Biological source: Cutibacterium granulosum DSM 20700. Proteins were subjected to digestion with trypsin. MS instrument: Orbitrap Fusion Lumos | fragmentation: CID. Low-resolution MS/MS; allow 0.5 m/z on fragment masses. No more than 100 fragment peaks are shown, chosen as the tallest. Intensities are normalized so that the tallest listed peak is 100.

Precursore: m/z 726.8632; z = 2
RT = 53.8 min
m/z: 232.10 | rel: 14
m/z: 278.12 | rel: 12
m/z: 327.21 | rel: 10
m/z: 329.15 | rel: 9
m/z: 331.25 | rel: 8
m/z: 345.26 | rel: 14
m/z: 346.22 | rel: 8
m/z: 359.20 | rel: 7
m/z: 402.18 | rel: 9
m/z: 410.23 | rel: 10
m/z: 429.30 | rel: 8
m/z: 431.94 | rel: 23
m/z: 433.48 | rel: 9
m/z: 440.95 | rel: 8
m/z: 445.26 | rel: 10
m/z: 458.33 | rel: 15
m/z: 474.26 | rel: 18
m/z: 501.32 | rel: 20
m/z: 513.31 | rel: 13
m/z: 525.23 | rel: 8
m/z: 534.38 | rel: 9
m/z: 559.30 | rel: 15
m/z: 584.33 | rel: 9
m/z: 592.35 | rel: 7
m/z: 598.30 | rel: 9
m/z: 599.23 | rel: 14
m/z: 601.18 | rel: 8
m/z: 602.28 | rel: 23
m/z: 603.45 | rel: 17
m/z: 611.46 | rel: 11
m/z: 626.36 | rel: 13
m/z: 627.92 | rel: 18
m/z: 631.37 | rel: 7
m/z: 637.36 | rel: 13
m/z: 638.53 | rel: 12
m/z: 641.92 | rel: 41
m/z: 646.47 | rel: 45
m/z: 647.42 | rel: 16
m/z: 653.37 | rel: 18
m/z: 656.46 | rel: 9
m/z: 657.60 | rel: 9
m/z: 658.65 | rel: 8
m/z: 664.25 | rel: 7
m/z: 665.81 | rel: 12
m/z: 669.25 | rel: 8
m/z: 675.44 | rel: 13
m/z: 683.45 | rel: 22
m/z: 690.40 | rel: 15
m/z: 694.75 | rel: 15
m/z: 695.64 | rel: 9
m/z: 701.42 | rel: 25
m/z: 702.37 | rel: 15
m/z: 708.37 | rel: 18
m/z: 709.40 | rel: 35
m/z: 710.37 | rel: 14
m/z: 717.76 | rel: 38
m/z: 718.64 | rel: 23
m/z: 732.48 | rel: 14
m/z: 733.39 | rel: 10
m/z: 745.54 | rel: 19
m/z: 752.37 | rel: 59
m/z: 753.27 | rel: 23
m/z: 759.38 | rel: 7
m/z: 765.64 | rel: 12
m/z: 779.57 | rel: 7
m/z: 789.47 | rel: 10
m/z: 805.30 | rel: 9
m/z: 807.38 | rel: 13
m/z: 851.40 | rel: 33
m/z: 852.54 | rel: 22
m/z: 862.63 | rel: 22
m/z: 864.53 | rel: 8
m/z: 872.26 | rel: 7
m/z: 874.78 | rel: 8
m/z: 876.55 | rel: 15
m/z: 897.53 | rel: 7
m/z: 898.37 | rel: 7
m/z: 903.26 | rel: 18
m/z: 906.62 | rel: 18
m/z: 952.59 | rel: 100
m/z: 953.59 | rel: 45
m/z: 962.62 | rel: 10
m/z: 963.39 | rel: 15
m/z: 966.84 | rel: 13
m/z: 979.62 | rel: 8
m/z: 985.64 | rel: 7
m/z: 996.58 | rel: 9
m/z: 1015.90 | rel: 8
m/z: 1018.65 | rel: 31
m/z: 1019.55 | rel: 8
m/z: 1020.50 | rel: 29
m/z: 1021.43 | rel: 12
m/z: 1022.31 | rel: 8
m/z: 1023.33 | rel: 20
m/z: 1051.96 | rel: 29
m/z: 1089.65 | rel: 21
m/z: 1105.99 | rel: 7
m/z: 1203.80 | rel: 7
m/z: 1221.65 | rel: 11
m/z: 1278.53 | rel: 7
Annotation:
m/z 359.20: y3+ +ALR
m/z 474.26: y4+ +D
m/z 637.36: y5+ +Y
m/z 752.37: y6+ +D
m/z 851.40: y7+ +V
m/z 952.59: y8+ +T
m/z 641.92: y11++ +AC[+57.0215]V
m/z 402.18: b4+
m/z 501.32: b5+ +V
m/z 602.28: b6+ +T
m/z 701.42: b7+ +V
m/z 979.62: b9+ +DY
m/z 1278.53: b12+ +DAL
m/z 584.33: b6-H2O+
m/z 683.45: b7-H2O+
m/z 717.76: p-H2O++
m/z 702.37: b7+ 13C
m/z 753.27: y6+ 13C
m/z 852.54: y7+ 13C
m/z 953.59: y8+ 13C
First choice: GIAC[+57.0215]VTVDYDALR
Certainty: very strong, 99%
Also possible: n/a
Mods: carbamidomethylation on C4 | Monoisotopic mass: 1451.7079 Da | Intensity explained: 34% | Bond coverage: 9 of 12 | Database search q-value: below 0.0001 | Organism: Cutibacterium granulosum | Observed mass: 1451.712 Da